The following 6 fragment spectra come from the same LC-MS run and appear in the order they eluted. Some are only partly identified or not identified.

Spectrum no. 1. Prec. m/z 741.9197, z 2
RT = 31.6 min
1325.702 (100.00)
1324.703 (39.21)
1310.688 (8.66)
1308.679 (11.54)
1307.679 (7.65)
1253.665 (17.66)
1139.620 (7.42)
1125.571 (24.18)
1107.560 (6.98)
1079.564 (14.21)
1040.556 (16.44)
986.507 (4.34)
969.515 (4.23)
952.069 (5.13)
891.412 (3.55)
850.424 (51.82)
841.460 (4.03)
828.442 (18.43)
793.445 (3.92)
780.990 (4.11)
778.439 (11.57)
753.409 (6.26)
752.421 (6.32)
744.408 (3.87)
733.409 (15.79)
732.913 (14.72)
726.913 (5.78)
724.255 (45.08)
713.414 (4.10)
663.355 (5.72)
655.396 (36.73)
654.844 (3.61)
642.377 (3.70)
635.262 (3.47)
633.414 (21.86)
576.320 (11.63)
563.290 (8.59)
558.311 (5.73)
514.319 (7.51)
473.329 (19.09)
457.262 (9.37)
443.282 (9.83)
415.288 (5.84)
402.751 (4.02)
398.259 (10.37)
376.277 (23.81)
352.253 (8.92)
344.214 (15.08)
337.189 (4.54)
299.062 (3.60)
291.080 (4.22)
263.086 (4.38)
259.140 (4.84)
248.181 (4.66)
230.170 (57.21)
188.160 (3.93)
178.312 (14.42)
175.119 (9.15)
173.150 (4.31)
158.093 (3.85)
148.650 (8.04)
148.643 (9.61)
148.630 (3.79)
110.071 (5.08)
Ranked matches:
  (+229.16)-NVAQADASVK(+229.16) + a sodium ion in place of a proton (+21.982 Da) (site open) (90%)
Peak identities: 376.277 = y1 | 633.414 = y4 | 841.460 = y6 | 969.515 = y7 | 1040.556 = y8 | 1139.620 = y9 | 344.214 = b1 | 443.282 = b2 | 514.319 = b3 | 642.377 = b4 | 713.414 = b5 | 850.424 = b6 | 1107.560 = b9 | 415.288 = a2 | 1079.564 = a9 | 732.913 = prec-H2O++ | 733.409 = prec-NH3++ | 230.170 = intact tag

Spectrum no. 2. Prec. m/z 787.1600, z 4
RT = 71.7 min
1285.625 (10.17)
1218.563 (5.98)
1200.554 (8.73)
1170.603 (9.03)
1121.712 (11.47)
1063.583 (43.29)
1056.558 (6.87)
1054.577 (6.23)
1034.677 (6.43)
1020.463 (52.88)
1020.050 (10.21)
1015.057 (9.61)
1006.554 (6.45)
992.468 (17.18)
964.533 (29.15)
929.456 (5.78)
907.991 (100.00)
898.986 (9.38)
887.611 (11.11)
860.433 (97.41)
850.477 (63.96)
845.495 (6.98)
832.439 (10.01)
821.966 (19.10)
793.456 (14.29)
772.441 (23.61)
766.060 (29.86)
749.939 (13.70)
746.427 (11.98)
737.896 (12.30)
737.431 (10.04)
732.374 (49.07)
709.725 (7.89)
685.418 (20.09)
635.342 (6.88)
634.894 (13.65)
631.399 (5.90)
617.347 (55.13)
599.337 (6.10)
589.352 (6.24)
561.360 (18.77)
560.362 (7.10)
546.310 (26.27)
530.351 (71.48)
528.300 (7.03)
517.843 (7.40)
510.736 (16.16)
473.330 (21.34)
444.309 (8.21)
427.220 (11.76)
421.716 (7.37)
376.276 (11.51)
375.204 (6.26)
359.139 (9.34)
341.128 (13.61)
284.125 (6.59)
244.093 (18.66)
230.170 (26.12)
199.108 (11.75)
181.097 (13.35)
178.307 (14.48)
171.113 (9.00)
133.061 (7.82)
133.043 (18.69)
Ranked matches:
  (+229.16)-GTGTAN(+0.98)QC(+57.02)PTIDGGSETFSFK(+229.16)PGK(+229.16) (99%)
Chemical formula: C128[13C]12H220N31[15N]3O45S; Error: +3.3 ppm
Peak identities: 376.276 = y1 | 530.351 = y3 | 887.611 = y4 | 444.309 = y4++ | 1034.677 = y5 | 517.843 = y5++ | 1121.712 = y6 | 561.360 = y6++ | 634.894 = y7++ | 685.418 = y8++ | 749.939 = y9++ | 793.456 = y10++ | 821.966 = y11++ | 850.477 = y12++ | 907.991 = y13++ | 964.533 = y14++ | 1015.057 = y15++ | 1063.583 = y16++ | 546.310 = b4 | 617.347 = b5 | 732.374 = b6 | 860.433 = b7 | 1020.463 = b8 | 1218.563 = b10 | 898.986 = y13-H2O++ | 1054.577 = y16-H2O++ | 528.300 = b4-H2O | 599.337 = b5-H2O | 1200.554 = b10-H2O | 589.352 = a5 | 832.439 = a7 | 992.468 = a8 | 171.113 = PT-CO internal | 181.097 = PT-H2O internal | 199.108 = PT internal | 244.093 = N(+0.98)Q internal | 341.128 = C(+57.02)PT-H2O internal | 359.139 = C(+57.02)PT internal | 427.220 = PTID internal | 133.043 = imm. C(cam) | 230.170 = intact tag

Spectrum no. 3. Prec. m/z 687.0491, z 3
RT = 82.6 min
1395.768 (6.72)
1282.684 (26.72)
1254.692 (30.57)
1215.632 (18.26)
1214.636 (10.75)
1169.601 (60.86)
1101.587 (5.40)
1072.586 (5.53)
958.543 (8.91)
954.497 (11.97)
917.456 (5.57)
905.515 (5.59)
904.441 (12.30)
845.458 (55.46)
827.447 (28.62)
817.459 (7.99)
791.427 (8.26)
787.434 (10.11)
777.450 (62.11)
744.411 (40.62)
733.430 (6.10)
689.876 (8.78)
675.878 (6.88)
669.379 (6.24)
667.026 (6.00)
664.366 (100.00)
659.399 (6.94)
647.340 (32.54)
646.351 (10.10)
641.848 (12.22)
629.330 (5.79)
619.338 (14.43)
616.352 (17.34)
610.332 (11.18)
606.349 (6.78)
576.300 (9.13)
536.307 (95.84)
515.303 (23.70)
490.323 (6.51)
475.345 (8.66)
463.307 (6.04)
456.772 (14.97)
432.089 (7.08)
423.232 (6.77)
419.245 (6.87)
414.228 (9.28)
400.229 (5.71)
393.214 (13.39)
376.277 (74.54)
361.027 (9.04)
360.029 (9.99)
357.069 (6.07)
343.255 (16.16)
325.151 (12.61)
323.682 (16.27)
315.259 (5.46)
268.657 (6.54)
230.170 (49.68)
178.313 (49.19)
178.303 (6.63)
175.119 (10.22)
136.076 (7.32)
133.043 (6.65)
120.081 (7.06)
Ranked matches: none found

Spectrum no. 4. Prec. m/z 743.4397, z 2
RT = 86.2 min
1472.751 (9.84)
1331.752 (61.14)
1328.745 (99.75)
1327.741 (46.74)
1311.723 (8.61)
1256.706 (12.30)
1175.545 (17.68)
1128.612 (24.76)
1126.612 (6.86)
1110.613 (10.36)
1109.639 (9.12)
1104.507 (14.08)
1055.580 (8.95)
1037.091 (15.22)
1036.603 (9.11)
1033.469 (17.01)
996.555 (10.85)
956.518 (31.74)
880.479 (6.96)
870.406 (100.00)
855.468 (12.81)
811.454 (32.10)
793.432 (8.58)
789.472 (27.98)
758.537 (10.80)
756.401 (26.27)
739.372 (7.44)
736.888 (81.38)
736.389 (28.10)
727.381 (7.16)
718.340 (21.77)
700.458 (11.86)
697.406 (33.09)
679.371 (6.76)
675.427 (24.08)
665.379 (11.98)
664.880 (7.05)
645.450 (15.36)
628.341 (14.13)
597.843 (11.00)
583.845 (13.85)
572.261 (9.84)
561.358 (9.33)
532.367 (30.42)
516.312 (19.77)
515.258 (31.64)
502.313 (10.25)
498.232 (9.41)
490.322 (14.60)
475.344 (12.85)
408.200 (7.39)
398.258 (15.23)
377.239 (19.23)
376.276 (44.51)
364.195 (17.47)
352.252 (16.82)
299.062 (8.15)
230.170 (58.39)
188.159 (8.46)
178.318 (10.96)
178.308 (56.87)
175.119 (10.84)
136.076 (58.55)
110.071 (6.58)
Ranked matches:
  (+229.16)-FLAIDAVEK(+229.16) and a sodium ion in place of a proton (+21.982 Da), position not fixed by the fragments (40%)
Peak identities: 376.276 = y1 | 697.406 = y4 | 996.555 = y7 | 1109.639 = y8 | 377.239 = b1 | 490.322 = b2 | 561.358 = b3 | 789.472 = b5 | 230.170 = intact tag

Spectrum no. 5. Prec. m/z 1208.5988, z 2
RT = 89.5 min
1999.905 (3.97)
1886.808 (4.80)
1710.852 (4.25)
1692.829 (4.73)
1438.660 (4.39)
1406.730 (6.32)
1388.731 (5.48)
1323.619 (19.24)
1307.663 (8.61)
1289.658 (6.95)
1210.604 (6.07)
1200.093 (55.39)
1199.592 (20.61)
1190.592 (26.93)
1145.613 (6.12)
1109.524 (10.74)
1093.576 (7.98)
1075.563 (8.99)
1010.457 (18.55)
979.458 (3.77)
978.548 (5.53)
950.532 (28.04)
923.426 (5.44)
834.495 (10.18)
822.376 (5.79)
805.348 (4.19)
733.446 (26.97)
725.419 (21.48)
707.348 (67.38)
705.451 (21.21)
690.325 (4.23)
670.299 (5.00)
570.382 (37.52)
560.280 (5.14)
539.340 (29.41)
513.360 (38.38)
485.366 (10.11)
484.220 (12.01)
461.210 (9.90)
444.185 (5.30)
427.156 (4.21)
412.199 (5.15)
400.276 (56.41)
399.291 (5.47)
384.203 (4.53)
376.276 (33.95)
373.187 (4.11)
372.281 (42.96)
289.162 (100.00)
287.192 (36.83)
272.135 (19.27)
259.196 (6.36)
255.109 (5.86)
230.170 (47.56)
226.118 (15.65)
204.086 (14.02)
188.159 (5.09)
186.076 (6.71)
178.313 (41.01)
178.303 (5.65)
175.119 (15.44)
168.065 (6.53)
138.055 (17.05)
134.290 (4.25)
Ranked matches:
  (+229.16)-GILGYTEEDVVSNDFLGDSR via the M+1 peak (99%)
Chemical formula: C102[13C]4H164N25[15N]O38
Peak identities: 175.119 = y1 | 923.426 = y8 | 1010.457 = y9 | 1109.524 = y10 | 1323.619 = y12 | 287.192 = b1 | 400.276 = b2 | 513.360 = b3 | 570.382 = b4 | 733.446 = b5 | 834.495 = b6 | 1190.592 = y11-H2O | 259.196 = a1 | 372.281 = a2 | 485.366 = a3 | 705.451 = a5 | 1199.592 = prec-NH3++ | 230.170 = intact tag | 1200.093 = prec-NH3++ isotope

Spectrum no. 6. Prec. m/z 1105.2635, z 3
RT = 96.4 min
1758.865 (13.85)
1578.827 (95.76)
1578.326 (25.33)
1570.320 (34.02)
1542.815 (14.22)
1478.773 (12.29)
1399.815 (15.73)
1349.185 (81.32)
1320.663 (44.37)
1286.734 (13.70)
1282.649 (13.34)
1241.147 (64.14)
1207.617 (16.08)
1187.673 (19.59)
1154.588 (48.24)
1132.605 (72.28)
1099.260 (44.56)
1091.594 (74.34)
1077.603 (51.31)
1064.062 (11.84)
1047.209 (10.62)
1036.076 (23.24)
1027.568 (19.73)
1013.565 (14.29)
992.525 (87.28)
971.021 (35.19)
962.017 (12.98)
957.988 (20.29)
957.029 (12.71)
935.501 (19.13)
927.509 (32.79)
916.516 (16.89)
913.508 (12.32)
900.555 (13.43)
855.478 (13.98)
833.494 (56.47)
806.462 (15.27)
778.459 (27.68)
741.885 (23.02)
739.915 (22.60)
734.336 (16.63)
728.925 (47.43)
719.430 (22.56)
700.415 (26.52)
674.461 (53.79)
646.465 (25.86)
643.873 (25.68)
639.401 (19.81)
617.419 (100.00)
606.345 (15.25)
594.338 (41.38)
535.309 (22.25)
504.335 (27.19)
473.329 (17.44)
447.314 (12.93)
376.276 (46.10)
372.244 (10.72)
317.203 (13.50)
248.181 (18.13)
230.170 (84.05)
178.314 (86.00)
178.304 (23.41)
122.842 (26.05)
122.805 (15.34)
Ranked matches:
  (+229.16)-SK(+229.16)PETGEVIGVFESLQPSDTDLGAK(+229.16), carrying a sodium ion in place of a proton (+21.982 Da) at an undetermined site (90%)
Peak identities: 376.276 = y1 | 447.314 = y2 | 504.335 = y3 | 617.419 = y4 | 833.494 = y6 | 1132.605 = y9 | 1758.865 = y14 | 957.988 = y16++ | 1064.062 = y18++ | 1207.617 = y21++ | 1320.663 = y23++ | 317.203 = b1 | 674.461 = b2 | 900.555 = b4 | 1187.673 = b7 | 594.338 = b7++ | 1286.734 = b8 | 643.873 = b8++ | 1399.815 = b9 | 700.415 = b9++ | 728.925 = b10++ | 778.459 = b11++ | 927.509 = b13++ | 971.021 = b14++ | 1027.568 = b15++ | 1091.594 = b16++ | 1241.147 = b19++ | 1349.185 = b21++ | 962.017 = b14-H2O++ | 646.465 = a2 | 1099.260 = prec-H2O+++ | 230.170 = intact tag

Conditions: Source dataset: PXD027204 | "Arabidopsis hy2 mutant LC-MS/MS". The sample was prepared from Arabidopsis thaliana. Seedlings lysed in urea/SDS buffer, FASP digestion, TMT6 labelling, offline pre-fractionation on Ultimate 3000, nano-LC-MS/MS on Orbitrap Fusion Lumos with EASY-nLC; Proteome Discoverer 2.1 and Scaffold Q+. Sample details: strain: Col-4; material: seedlings; genotype: wild type; medium: half-strength Murashige and Skoog, 1% sucrose, agar; fraction: 5. Enzyme used for proteolysis: trypsin. Acquisition: HCD on Orbitrap Fusion Lumos.